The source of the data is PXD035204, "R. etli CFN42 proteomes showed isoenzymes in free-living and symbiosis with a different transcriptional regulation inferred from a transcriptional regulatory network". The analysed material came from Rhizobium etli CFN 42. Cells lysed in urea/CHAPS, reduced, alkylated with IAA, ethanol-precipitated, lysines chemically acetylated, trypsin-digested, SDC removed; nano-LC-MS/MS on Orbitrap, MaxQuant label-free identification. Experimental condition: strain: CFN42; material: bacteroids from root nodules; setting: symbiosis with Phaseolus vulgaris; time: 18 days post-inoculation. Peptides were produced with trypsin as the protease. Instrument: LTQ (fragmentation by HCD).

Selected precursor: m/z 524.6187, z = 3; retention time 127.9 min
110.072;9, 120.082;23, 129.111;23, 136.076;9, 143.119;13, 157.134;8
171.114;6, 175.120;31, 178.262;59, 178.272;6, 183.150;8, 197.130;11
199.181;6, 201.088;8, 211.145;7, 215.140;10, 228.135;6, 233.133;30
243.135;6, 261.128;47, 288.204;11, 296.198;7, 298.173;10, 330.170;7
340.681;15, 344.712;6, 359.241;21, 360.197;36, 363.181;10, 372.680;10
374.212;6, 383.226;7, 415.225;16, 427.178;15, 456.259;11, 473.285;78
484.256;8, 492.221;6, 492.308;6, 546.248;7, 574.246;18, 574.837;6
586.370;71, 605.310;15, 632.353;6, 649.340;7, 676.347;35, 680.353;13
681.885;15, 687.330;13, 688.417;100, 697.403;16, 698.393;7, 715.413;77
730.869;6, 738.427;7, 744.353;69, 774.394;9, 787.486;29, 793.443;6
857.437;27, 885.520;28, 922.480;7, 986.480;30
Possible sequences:
1. M[+15.9949]AAHFLGIELNAIR	moderate, 80%
2. MAAHYLGIELNAIR	very low, 15%
The evidence is split between these peptides.
Neutral mass: 1570.834 Da
Marked peaks for the first candidate: 175.120 = y1, 288.204 = y2, 359.241 = y3, 473.285 = y4, 586.370 = y5, 715.413 = y6, 885.520 = y8, 427.178 = b4, 574.246 = b5, 687.330 = b6, 744.353 = b7, 372.680 = b7 2+, 857.437 = b8, 986.480 = b9, 456.259 = y4-NH3, 697.403 = y6-H2O, 698.393 = y6-NH3, 363.181 = b4-CH4SO, 680.353 = b7-CH4SO, 793.443 = b8-CH4SO, 922.480 = b9-CH4SO, 546.248 = a5, 143.119 = LG-CO internal, 171.114 = LG internal, 215.140 = IE-CO internal, 228.135 = LN internal, 243.135 = IE internal, 110.072 = immonium H, 120.082 = immonium F